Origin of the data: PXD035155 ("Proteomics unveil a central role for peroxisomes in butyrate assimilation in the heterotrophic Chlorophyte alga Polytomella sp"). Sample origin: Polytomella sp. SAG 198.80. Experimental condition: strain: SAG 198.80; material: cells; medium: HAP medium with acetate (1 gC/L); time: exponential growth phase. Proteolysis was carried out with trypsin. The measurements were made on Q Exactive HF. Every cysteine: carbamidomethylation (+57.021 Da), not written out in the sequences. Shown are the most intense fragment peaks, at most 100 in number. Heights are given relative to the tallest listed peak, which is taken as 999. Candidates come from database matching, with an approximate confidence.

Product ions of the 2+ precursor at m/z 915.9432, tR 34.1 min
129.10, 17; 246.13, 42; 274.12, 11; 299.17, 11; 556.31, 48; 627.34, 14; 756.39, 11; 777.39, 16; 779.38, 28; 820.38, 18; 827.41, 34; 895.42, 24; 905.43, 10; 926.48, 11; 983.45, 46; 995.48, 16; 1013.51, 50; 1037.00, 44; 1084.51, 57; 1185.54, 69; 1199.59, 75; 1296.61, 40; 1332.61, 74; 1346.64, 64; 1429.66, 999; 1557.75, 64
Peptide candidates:
1. CLKPFTTYSLGCLDR, fairly confident
Mods: only the fixed ones; Formula: C80H127N21O24S2; Calculated mass: 1829.8804 Da; Error: -4.7 ppm; Explained intensity: 76%; Bonds covered: 6 of 14; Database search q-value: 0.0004; Protein match: Uncharacterized protein (PPAR00522_LOCUS1802, A0A7S0UKM7); Position in protein: 171-185; Observed mass: 1829.872 Da; Residues the ladder does not order: C1-L2, Y8-R15
Identified fragments:
| m/z | ion |
|---|---|
| 1429.66 | y12+ |
| 1332.61 | y11+ |
| 1185.54 | y10+ |
| 1557.75 | y13+ |
| 1084.51 | y9+ |
| 983.45 | y8+ |
| 246.13 | a2+ |
| 827.41 | y14-NH3++ |
| 779.38 | y13++ |
| 820.38 | b14-NH3++ |
| 274.12 | b2+ |